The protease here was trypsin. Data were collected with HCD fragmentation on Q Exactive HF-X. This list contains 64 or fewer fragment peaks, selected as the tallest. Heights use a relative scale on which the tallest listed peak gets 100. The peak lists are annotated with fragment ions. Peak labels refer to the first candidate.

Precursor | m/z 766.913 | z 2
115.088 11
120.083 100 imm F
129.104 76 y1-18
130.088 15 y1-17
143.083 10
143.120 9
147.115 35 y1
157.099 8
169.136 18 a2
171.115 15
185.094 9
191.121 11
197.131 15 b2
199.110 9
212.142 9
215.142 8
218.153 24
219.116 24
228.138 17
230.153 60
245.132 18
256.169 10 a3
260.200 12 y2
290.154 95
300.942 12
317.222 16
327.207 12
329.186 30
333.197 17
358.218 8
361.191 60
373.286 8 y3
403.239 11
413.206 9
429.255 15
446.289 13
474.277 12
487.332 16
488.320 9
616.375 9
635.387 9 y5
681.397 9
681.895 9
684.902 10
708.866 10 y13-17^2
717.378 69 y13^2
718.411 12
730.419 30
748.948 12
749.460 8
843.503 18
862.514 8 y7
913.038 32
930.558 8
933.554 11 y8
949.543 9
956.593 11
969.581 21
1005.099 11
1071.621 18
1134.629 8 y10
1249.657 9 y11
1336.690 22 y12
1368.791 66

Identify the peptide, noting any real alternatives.
VPSDNSANLFDLIK [secure, 99%]

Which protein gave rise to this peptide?
PTS system mannose-specific EIIAB component (C122C_1463, A0ABP2B7J4, Leuconostoc gasicomitatum), residues 298 to 311; the same sequence is also encoded elsewhere (other genes: 1).